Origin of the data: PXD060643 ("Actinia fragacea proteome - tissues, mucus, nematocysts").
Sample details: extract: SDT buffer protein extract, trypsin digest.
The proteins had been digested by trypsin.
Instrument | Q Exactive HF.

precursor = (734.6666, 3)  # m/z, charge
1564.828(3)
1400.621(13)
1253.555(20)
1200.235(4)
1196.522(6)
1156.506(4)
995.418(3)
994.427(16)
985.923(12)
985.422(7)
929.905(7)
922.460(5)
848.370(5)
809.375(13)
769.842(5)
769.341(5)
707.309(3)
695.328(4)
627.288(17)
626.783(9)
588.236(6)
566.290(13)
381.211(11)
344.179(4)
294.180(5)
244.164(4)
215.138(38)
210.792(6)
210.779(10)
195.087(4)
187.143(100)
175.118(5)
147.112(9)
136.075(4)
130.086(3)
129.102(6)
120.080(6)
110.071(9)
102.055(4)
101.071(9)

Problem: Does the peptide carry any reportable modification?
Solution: Yes, specifically carbamidomethylation on C12.

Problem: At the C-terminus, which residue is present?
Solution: K, that is, lysine.

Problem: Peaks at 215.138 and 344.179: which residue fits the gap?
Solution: The peaks are 129.041 apart, matching glutamate (E) with residue mass 129.043.

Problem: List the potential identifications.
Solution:
  TLEYTGHFGGGC[Carbamidomethyl]INEGQSFK [0.99]

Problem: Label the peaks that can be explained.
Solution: 101.071: immonium Q | 102.055: immonium E | 110.071: immonium H | 120.080: immonium F | 129.102: y1-H2O | 130.086: y1-NH3 | 136.075: immonium Y | 147.112: y1 | 187.143: a2 | 195.087: GH internal | 215.138: b2 | 294.180: y2 | 344.179: b3 | 381.211: y3 | 566.290: y5 | 695.328: y6 | 769.341: y14(2+) | 769.842: y14(2+) isotope | 809.375: y7 | 848.370: y16(2+) | 922.460: y8 | 929.905: y17(2+) | 985.422: y18-H2O(2+) | 985.923: y18-NH3(2+) | 994.427: y18(2+) | 1196.522: y11 | 1253.555: y12 | 1400.621: y13

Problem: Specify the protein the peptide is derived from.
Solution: protein-ribulosamine 3-kinase (LOC116288769, A0A6P8H884, Actinia tenebrosa), residues 22 to 41.

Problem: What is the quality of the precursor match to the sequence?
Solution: The m/z calculates to 734.6689, so the error is -3.1 ppm.

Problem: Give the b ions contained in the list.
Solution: b2 and b3.

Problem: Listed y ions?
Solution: y1, y2, y3, y5, y6, y7, y8, y11, y12, y13, y14, y16, y17 and y18.